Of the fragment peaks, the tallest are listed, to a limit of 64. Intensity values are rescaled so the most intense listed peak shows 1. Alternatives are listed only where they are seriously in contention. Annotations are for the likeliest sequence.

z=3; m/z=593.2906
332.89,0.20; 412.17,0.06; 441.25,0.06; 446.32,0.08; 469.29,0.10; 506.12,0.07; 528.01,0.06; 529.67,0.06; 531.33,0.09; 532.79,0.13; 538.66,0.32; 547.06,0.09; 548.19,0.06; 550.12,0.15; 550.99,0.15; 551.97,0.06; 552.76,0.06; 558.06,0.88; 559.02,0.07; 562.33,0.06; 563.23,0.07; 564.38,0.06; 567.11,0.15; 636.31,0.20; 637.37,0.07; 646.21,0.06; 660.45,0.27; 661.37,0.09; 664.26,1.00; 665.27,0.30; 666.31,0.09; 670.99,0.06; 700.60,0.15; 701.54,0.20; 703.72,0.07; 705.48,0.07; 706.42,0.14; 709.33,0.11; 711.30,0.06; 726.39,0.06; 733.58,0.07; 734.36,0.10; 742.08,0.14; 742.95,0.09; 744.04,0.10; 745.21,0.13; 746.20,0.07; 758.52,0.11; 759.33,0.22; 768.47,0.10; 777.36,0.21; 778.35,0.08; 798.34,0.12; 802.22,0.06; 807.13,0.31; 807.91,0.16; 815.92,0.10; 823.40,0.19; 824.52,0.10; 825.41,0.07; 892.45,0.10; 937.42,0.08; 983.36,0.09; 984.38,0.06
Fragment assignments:
* 567.11 = y4
* 664.26 = y5
* 332.89 = y5 2+
* 777.36 = y6
* 937.42 = y7
* 469.29 = y7 2+
* 700.60 = y11 2+
* 768.47 = y12 2+
* 558.06 = b9 2+
* 646.21 = y5-H2O
* 823.40 = b7-H2O
* 759.33 = y6-H2O or y12-H2O 2+
* 665.27 = y5 isotope
* 778.35 = y6 isotope
* 824.52 = b7-H2O isotope
Candidate peptides:
* ELK(+8)GELYC(cam)LPC(cam)HDK(+8) - almost certain, 99%
Mods: a heavy SILAC label on K3, carbamidomethylation on C8, carbamidomethylation on C11 and a heavy SILAC label on K14
Chemical formula: C64[13C]12H120N16[15N]4O24S2
Monoisotopic mass: 1776.8510 Da
Order not shown by the fragments: E1-L2, G4-Y7, C11-K14

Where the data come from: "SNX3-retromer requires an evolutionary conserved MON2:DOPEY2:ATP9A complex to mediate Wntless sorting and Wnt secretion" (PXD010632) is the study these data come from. The biological source of the sample is Homo sapiens. Experimental condition: strain: RPE-1; material: cell lysate; extract: GFP nanotrap immunoprecipitation; silac channels: GFP (light), GFP-SNX3 (medium), GFP-SNX12 (heavy). enzyme=trypsin. Measured on LTQ Orbitrap Velos (CID). The fragment scans are low resolution (about ±0.5 m/z).